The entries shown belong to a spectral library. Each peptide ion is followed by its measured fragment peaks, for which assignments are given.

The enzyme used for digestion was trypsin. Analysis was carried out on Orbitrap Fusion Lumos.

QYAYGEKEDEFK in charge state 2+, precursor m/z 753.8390
129.091	19
129.102	100 = y1-H2O
130.086	36 = y1-NH3
136.075	88 = Imm-Y
138.054	62
147.112	52 = y1
149.364	24
168.065	15
204.086	36
240.134	23
246.122	21
247.107	57
247.134	20
264.134	56 = a2
274.120	28 = b2-H2O
274.393	21
292.130	41 = b2
294.180	44 = y2
631.301	20
690.341	21
728.037	24
744.835	39 = precursor-H2O²⁺
745.328	52 = precursor-NH3²⁺
795.377	24 = y6
981.448	59 = y8
1005.461	22
1144.522	52
1215.549	40 = y10
Confidence: 99%